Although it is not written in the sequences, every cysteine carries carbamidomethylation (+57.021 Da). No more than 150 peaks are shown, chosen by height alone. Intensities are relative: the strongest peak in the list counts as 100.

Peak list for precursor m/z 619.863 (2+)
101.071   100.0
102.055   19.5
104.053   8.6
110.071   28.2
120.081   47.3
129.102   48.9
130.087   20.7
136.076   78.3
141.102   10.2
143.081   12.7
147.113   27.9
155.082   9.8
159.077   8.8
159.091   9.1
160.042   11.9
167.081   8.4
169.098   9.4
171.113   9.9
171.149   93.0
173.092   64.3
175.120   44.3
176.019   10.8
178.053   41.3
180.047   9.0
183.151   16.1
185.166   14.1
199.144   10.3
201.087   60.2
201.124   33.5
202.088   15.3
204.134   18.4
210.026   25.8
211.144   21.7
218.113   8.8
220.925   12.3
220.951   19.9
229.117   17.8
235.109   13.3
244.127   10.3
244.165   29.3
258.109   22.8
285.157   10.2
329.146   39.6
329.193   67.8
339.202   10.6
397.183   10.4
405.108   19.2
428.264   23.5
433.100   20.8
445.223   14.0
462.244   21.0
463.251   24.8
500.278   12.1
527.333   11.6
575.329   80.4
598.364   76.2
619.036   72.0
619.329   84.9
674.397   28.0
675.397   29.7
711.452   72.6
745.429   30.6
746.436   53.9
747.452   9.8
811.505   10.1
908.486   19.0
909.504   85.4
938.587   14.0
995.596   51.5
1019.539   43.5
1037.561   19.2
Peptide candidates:
1) SGVGGGIIAVVPGR | high, 99%
Molecular formula: C54H95N17O16
Monoisotopic mass: 1237.7143 Da
Intensity explained: 18%
Backbone bonds with an ion: 8 of 13
Peak labels:
m/z 175.120: y1
m/z 244.127: b3
m/z 329.193: y3
m/z 397.183: b6-H2O
m/z 428.264: y4
m/z 527.333: y5
m/z 598.364: y6
m/z 711.452: y7
m/z 938.587: y10
m/z 995.596: y11

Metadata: Protease: trypsin. Mass spectrometer used: Orbitrap Fusion. Peaks come from MaxQuant's processed lists, in which most multiply charged fragments are given as 1+.